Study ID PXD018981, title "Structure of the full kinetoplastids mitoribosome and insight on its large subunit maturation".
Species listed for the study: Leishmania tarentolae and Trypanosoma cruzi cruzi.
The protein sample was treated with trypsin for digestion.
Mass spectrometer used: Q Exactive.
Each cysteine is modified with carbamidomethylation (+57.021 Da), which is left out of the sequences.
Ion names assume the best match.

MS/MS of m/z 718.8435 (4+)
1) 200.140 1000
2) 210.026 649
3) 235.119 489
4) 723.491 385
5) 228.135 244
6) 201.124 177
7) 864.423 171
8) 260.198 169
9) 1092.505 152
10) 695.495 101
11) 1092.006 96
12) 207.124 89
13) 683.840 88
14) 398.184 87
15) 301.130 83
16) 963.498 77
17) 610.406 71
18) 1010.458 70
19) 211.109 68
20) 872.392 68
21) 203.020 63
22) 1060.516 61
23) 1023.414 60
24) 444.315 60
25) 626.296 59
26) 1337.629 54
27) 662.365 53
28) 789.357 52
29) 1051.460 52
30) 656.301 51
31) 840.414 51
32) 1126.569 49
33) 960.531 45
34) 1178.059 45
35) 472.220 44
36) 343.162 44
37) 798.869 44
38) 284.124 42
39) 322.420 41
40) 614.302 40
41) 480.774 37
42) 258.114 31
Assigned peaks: y2 +IK (260.198) | y4 +AL (444.315) | y11 2+ (683.840) | y13 2+ +DD (798.869) | y14 2+ +F (872.392) | y16 2+ +YL (1010.458) | y17 2+ +Y (1092.006) | b2 +NL (228.135) | b3 +D (343.162) | b2-NH3 (211.109) | a2 (200.140) | PHY internal (398.184) | y17 2+ iso1 (1092.505)
Possible sequences:
1. NLDIPHYYLFDDCRVDNM[Oxidation]MALIK [45%]
2. NLDIPHYYLFDDCRVDNMM[Oxidation]ALIK [40%]
Localization is not certain.
Looks chimeric with: IRNLLLPPNYVDSSTLWR, 3+, precursor 719.73. Ions: b5 (610.406) | y5 (662.365) | b6 (723.491) | y7 (864.423) | y8 (963.498)